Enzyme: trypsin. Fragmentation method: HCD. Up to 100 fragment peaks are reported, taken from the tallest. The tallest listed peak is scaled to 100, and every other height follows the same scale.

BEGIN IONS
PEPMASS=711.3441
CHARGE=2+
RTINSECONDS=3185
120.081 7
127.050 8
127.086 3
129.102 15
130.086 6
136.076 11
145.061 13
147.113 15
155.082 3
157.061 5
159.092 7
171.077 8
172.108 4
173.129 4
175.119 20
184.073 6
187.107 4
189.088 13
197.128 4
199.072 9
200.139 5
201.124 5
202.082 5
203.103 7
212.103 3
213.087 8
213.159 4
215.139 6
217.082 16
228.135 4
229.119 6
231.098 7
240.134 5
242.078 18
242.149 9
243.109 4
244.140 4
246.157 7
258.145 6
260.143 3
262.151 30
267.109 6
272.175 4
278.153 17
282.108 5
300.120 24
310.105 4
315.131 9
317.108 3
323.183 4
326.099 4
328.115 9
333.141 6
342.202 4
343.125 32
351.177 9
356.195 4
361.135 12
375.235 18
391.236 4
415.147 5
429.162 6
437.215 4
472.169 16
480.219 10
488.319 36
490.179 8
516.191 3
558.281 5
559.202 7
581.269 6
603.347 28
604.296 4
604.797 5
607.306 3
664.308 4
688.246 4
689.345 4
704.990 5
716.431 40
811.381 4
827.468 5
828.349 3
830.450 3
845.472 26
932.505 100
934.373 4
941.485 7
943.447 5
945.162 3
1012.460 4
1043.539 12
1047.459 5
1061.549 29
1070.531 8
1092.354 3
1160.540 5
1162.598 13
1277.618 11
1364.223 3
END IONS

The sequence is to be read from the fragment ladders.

The precursor ion at m/z 711.3441 carries charge 2+, so its neutral mass is 1420.674 Da.

y-ion ladder, read starting at the C-terminus, from H2O plus a proton (19.018):
y1 175.119: +156.101 = R
y2 262.151: +87.032 = S
y3 375.235: +113.084 = L/I
y4 488.319: +113.084 = L/I
y5 603.347: +115.028 = D
y6 716.431: +113.084 = L/I
y7 845.472: +129.041 = E
y8 932.505: +87.033 = S
y9 1061.549: +129.044 = E
y10 1162.598: +101.049 = T
y11 1277.618: +115.020 = D
Step from the last y ion to MH+: 144.06 = a gap, perhaps G + S

Stepping through the b ions from the N-terminus, beginning from a proton (1.007):
b ion 145.061: +144.054 = a gap, perhaps G + S
b ion 361.135: +216.074 = a gap, perhaps D + T, or E + S
b ion 490.179: +129.044 = E
b ion 934.373: +444.194 = an unread stretch
b ion 1160.540: +226.167 = tentatively L/I + L/I
What is left from the last b ion to MH+ less water: 243.13 = a gap, perhaps D + K, or R + S

What the steps support is {144.054}DTESELDLLSR; they leave the rest open. Read L as L or I.

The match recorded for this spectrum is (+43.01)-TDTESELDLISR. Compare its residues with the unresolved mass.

144.054 = (+43.01)-T (calculated 144.053)
Total: 1420.668 Da calculated, 1420.674 Da from the precursor.

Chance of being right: 0.99
Ion assignments:
mz,ion
145.061,b1
173.129,internal IS-CO
175.119,y1
189.088,internal DT-CO
199.072,internal DT-H2O
201.124,internal IS
203.103,internal TE-CO
213.087,internal TE-H2O
217.082,internal DT
229.119,internal LD
231.098,internal TE
242.078,b2-H2O
244.140,y2-H2O
262.151,y2
333.141,a3
342.202,internal LDL
343.125,b3-H2O
361.135,b3
375.235,y3
472.169,b4-H2O
488.319,y4
490.179,b4
559.202,b5-H2O
603.347,y5
688.246,b6-H2O
716.431,y6
827.468,y7-H2O
845.472,y7
932.505,y8
934.373,b8
1043.539,y9-H2O
1061.549,y9
1160.540,b10
1162.598,y10
1277.618,y11